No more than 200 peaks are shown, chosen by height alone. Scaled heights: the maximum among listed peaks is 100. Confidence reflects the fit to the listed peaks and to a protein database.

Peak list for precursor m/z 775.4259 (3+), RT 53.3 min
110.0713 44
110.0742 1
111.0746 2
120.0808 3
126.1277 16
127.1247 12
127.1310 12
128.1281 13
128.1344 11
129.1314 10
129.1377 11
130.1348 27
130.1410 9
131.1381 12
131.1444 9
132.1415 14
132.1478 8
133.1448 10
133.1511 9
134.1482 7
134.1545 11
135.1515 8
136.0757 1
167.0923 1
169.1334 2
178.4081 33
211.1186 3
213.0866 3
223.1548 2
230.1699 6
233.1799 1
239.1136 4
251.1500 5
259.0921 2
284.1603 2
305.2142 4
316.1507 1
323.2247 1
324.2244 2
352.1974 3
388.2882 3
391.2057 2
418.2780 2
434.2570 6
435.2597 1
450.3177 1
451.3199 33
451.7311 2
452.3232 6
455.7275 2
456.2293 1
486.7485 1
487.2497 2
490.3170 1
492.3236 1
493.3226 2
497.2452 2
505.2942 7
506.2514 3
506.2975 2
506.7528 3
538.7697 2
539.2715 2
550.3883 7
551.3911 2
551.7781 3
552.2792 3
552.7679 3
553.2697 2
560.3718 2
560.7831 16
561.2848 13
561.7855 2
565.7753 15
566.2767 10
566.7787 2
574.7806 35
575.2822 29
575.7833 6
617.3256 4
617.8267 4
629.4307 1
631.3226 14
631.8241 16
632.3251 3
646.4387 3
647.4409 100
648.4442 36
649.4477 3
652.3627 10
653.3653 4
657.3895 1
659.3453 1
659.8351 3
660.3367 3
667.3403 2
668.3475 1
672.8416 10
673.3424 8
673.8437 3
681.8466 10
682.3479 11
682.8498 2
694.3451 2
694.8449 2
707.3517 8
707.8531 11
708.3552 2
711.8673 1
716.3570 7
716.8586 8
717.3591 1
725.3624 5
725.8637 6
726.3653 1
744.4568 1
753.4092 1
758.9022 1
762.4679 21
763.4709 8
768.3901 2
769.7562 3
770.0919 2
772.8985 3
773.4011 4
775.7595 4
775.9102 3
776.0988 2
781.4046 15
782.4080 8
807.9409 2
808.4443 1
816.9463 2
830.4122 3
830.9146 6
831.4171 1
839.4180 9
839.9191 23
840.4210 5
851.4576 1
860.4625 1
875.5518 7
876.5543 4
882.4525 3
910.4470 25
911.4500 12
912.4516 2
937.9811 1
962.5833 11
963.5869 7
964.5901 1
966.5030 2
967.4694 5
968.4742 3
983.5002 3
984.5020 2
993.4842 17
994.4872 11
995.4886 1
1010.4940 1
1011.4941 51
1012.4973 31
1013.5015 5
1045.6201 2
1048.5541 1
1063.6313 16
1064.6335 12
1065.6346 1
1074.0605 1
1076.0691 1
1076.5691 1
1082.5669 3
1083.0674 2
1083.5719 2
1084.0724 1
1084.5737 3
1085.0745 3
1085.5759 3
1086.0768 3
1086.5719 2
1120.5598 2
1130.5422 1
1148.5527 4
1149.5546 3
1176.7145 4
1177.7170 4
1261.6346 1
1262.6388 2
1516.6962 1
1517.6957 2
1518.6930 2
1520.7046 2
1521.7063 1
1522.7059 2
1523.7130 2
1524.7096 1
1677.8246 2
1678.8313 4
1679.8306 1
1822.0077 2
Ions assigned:
| m/z | ion |
|---|---|
| 451.3199 | y1+ +K(+304.21) |
| 550.3883 | y2+ +V |
| 647.4409 | y3+ +P |
| 324.2244 | y3++ |
| 762.4679 | y4+ +D |
| 875.5518 | y5+ +L |
| 962.5833 | y6+ +S |
| 1063.6313 | y7+ +T |
| 1176.7145 | y8+ +L |
| 657.3895 | y9++ +H |
| 434.2570 | b1+ +(+304.21)-E |
| 505.2942 | b2+ +A |
| 652.3627 | b3+ +F |
| 781.4046 | b4+ +E |
| 910.4470 | b5+ +E |
| 1011.4941 | b6+ +T |
| 1148.5527 | b7+ +H |
| 574.7806 | b7++ |
| 1261.6346 | b8+ +L |
| 631.3226 | b8++ |
| 681.8466 | b9++ +T |
| 725.3624 | b10++ +S |
| 1677.8246 | b12+ +LD |
| 839.4180 | b12++ |
| 629.4307 | y3-H2O+ |
| 744.4568 | y4-H2O+ |
| 1045.6201 | y7-H2O+ |
| 993.4842 | b6-H2O+ |
| 1130.5422 | b7-H2O+ |
| 565.7753 | b7-H2O++ |
| 672.8416 | b9-H2O++ |
| 716.3570 | b10-H2O++ |
| 772.8985 | b11-H2O++ |
| 830.4122 | b12-H2O++ |
| 753.4092 | a4+ |
| 882.4525 | a5+ |
| 983.5002 | a6+ |
| 1120.5598 | a7+ |
| 769.7562 | precursor-NH3+++ |
| 211.1186 | int. TH-CO |
| 213.0866 | int. DP |
| 223.1548 | int. HL-CO |
| 239.1136 | int. TH |
| 251.1500 | int. HL |
| 259.0921 | int. EE |
| 316.1507 | int. SLD |
| 352.1974 | int. THL |
| 110.0713 | H immonium |
| 120.0808 | F immonium |
| 305.2142 | intact tag |
| 126.1277 | reporter ion |
| 127.1247 | reporter ion |
| 127.1310 | reporter ion |
| 128.1281 | reporter ion |
| 128.1344 | reporter ion |
| 129.1314 | reporter ion |
| 129.1377 | reporter ion |
| 130.1348 | reporter ion |
| 130.1410 | reporter ion |
| 131.1381 | reporter ion |
| 131.1444 | reporter ion |
| 132.1415 | reporter ion |
| 132.1478 | reporter ion |
| 133.1448 | reporter ion |
| 133.1511 | reporter ion |
| 134.1482 | reporter ion |
| 134.1545 | reporter ion |
| 135.1515 | reporter ion |
| 111.0746 | H immonium isotope |
| 435.2597 | b1+ isotope |
| 452.3232 | y1+ isotope |
| 506.2975 | b2+ isotope |
| 551.3911 | y2+ isotope |
| 566.2767 | b7-H2O++ isotope |
| 566.7787 | b7-H2O++ 2nd isotope |
| 575.2822 | b7++ isotope |
| 575.7833 | b7++ 2nd isotope |
| 631.8241 | b8++ isotope |
| 632.3251 | b8++ 2nd isotope |
| 648.4442 | y3+ isotope |
| 649.4477 | y3+ 2nd isotope |
| 653.3653 | b3+ isotope |
| 673.3424 | b9-H2O++ isotope |
| 673.8437 | b9-H2O++ 2nd isotope |
| 682.3479 | b9++ isotope |
| 682.8498 | b9++ 2nd isotope |
| 716.8586 | b10-H2O++ isotope |
| 717.3591 | b10-H2O++ 2nd isotope |
| 725.8637 | b10++ isotope |
| 726.3653 | b10++ 2nd isotope |
| 763.4709 | y4+ isotope |
| 770.0919 | precursor-NH3+++ isotope |
| 773.4011 | b11-H2O++ isotope |
| 782.4080 | b4+ isotope |
| 876.5543 | y5+ isotope |
| 911.4500 | b5+ isotope |
| 912.4516 | b5+ 2nd isotope |
| 963.5869 | y6+ isotope |
| 964.5901 | y6+ 2nd isotope |
| 984.5020 | a6+ isotope |
| 994.4872 | b6-H2O+ isotope |
| 995.4886 | b6-H2O+ 2nd isotope |
| 1012.4973 | b6+ isotope |
| 1013.5015 | b6+ 2nd isotope |
| 1064.6335 | y7+ isotope |
| 1065.6346 | y7+ 2nd isotope |
| 1149.5546 | b7+ isotope |
| 1177.7170 | y8+ isotope |
| 1262.6388 | b8+ isotope |
| 1678.8313 | b12+ isotope |
| 1679.8306 | b12+ 2nd isotope |
Sequence: (+304.21)-EAFEETHLTSLDPVK(+304.21)
Probability: 99%
Mods: a TMTpro tag on the N-terminus and a TMTpro tag on K15 | Molecular formula: C92[13C]14H168N20[15N]4O33 | Monoisotopic mass: 2323.2557 Da | Mass error: +0.1 ppm | Share of listed intensity explained: 79% | Backbone bonds with an ion: 14 of 14 | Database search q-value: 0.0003 | From protein: Pyridoxine-5'-phosphate oxidase (PNPO, Q9NVS9) | Protein positions: 46-60 | Organism: Homo sapiens | Observed mass: 2323.256 Da

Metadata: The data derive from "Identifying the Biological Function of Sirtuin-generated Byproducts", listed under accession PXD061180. The sample was obtained from Homo sapiens. Sample conditions: strain: HCT116; material: cell lysate; extract: soluble fraction after 48-58 °C heat gradient; multiplexed treatments: water control, O-acetyl-ADP-ribose, ADP-ribose, nicotinamide, NAD, AMP (1 mM each). The peptides come from proteins digested with trypsin. Spectra from Orbitrap Fusion Lumos, fragmentation method HCD.